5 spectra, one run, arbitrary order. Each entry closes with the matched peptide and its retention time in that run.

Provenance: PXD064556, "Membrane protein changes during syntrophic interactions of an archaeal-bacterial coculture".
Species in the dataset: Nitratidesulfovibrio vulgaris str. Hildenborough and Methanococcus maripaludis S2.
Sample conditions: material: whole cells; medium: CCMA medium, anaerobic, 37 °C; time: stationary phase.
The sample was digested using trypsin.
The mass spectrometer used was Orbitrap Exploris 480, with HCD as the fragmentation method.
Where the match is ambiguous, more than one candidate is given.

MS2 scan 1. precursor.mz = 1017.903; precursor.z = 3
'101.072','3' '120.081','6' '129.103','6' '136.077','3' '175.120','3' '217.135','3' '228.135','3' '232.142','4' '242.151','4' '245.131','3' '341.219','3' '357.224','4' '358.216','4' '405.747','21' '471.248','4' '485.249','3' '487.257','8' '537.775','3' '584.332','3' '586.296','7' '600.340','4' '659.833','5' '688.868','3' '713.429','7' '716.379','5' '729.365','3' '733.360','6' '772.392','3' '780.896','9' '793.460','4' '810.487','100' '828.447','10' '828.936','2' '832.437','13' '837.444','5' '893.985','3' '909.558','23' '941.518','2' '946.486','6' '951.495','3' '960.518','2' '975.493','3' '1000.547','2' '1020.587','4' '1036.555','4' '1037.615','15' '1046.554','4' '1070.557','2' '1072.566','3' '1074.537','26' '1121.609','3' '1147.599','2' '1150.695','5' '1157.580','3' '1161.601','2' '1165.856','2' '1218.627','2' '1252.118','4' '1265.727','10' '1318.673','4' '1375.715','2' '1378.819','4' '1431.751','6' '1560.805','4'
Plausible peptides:
- DNRVTFVNQPFIELLDLQVPPSALLGR (99%)
Assignments: 175.120 is y1 | 232.142 is y2 | 713.429 is y7 | 357.224 is y7 2+ | 810.487 is y8 | 405.747 is y8 2+ | 909.558 is y9 | 1037.615 is y10 | 1150.695 is y11 | 1265.727 is y12 | 1378.819 is y13 | 485.249 is b4 | 586.296 is b5 | 733.360 is b6 | 832.437 is b7 | 946.486 is b8 | 1074.537 is b9 | 537.775 is b9 2+ | 1318.673 is b11 | 659.833 is b11 2+ | 1431.751 is b12 | 716.379 is b12 2+ | 1560.805 is b13 | 780.896 is b13 2+ | 837.444 is b14 2+ | 893.985 is b15 2+ | 951.495 is b16 2+ | 1121.609 is b19 2+ | 793.460 is y8-NH3 | 1020.587 is y10-NH3 | 772.392 is b13-NH3 2+ | 828.447 is b14-H2O 2+ | 828.936 is b14-NH3 2+ | 1161.601 is b20-NH3 2+ | 217.135 is internal PF-CO | 228.135 is internal QV | 242.151 is internal LQ | 245.131 is internal PF | 341.219 is internal LQV | 358.216 is internal PFI | 471.248 is internal ELLD | 487.257 is internal PFIE | 600.340 is internal PFIEL | 101.072 is imm(Q) | 120.081 is imm(F)
tR = 55.3 min

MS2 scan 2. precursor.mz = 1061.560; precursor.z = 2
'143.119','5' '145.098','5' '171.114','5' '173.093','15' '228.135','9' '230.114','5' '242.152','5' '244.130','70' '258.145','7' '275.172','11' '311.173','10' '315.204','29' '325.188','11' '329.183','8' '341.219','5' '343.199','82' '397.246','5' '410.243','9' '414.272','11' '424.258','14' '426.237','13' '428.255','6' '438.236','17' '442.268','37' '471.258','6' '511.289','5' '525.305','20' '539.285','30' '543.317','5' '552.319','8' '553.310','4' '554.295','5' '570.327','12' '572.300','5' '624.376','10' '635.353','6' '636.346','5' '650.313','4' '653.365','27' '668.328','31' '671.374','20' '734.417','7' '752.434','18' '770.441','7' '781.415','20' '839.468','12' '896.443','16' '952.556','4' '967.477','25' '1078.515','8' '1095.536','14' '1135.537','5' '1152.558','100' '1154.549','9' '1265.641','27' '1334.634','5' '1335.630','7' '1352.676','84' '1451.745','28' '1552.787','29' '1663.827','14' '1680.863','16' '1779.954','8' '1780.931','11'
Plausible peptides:
- TAAVVQTVSLGQADIETYQK (99%)
Assignments: 275.172 is y2 | 438.236 is y3 | 539.285 is y4 | 668.328 is y5 | 781.415 is y6 | 896.443 is y7 | 967.477 is y8 | 1095.536 is y9 | 1152.558 is y10 | 1265.641 is y11 | 1352.676 is y12 | 1451.745 is y13 | 1552.787 is y14 | 1680.863 is y15 | 173.093 is b2 | 244.130 is b3 | 343.199 is b4 | 442.268 is b5 | 570.327 is b6 | 671.374 is b7 | 770.441 is b8 | 258.145 is y2-NH3 | 650.313 is y5-H2O | 1078.515 is y9-NH3 | 1135.537 is y10-NH3 | 1663.827 is y15-NH3 | 325.188 is b4-H2O | 424.258 is b5-H2O | 552.319 is b6-H2O | 653.365 is b7-H2O | 752.434 is b8-H2O | 839.468 is b9-H2O | 952.556 is b10-H2O | 145.098 is a2 | 315.204 is a4 | 414.272 is a5 | 143.119 is internal AV-CO | 171.114 is internal AV | 228.135 is internal VQ | 230.114 is internal QT | 242.152 is internal AAV | 311.173 is internal VQT-H2O | 329.183 is internal VQT | 341.219 is internal AAVV | 428.255 is internal VVQT
tR = 29.6 min

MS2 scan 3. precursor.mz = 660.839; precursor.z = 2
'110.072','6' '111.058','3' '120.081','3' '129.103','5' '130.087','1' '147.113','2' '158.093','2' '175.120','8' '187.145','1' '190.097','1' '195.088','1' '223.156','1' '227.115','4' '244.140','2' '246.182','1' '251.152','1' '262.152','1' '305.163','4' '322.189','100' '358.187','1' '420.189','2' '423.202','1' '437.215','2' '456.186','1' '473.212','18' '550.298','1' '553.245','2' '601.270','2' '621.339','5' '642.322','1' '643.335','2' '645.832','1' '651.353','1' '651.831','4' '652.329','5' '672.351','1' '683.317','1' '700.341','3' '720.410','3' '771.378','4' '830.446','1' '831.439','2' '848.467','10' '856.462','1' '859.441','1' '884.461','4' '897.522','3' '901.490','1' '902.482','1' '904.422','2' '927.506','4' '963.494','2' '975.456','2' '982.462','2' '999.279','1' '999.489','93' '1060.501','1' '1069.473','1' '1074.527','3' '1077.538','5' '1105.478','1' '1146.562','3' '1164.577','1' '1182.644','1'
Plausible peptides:
- SRNDQVALDFR (99%)
Assignments: 175.120 is y1 | 322.189 is y2 | 437.215 is y3 | 550.298 is y4 | 621.339 is y5 | 720.410 is y6 | 848.467 is y7 | 963.494 is y8 | 1077.538 is y9 | 244.140 is b2 | 358.187 is b3 | 473.212 is b4 | 601.270 is b5 | 700.341 is b6 | 771.378 is b7 | 884.461 is b8 | 999.489 is b9 | 1146.562 is b10 | 158.093 is y1-NH3 | 305.163 is y2-NH3 | 420.189 is y3-NH3 | 831.439 is y7-NH3 | 1060.501 is y9-NH3 | 227.115 is b2-NH3 | 456.186 is b4-NH3 | 683.317 is b6-NH3 | 982.462 is b9-NH3 | 856.462 is a8 | 651.831 is precursor-H2O 2+ | 652.329 is precursor-NH3 2+ | 120.081 is imm(F)
tR = 20.2 min

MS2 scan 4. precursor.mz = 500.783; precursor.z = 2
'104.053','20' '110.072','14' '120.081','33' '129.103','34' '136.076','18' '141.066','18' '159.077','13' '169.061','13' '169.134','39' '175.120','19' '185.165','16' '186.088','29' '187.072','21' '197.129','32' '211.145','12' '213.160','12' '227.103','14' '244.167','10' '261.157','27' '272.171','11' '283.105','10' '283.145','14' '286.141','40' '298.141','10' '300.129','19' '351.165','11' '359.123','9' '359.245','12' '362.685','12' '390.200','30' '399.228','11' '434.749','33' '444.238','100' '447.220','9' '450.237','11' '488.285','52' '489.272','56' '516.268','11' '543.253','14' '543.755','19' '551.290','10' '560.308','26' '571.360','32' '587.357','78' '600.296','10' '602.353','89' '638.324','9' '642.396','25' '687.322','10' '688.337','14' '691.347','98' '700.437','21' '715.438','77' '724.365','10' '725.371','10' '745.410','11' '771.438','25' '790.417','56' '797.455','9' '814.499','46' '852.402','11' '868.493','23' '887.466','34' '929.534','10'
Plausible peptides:
- IPVMLDNAK (99%)
Assignments: 447.220 is y4 | 560.308 is y5 | 691.347 is y6 | 790.417 is y7 | 887.466 is y8 | 444.238 is y8 2+ | 211.145 is b2 | 129.103 is y1-H2O | 104.053 is imm(M)
Looks chimeric with: ADVLLVEGGK [z=2] - 187.072 is b2 | 261.157 is y3 | 286.141 is b3 | 390.200 is y4 | 399.228 is b4 | 489.272 is y5 | 602.353 is y6 | 715.438 is y7 | 929.534 is y9
tR = 21.7 min

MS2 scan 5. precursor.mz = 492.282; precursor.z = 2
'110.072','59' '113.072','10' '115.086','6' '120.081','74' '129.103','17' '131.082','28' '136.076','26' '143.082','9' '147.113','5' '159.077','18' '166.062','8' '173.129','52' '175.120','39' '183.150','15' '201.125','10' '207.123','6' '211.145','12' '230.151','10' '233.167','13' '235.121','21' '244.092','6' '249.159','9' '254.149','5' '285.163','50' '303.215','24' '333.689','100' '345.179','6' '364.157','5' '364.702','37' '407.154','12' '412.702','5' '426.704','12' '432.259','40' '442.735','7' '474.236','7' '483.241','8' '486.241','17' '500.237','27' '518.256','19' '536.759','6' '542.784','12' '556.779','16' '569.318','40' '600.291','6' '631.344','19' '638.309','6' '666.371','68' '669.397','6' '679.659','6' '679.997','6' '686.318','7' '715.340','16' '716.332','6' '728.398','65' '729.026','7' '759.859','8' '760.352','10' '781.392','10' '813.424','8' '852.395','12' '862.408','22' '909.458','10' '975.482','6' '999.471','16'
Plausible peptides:
- AALPLEVDR (99%)
Assignments: 175.120 is y1 | 518.256 is y4 | 631.344 is y5 | 728.398 is y6 | 364.702 is y6 2+ | 143.082 is b2 | 115.086 is a2
Looks chimeric with: ASLFNTDRIDHLYQDPHEKR [z=5] - 159.077 is b2 | 303.215 is y2 | 432.259 is y3 | 569.318 is y4 | 666.371 is y5 | 909.458 is y7
tR = 23.7 min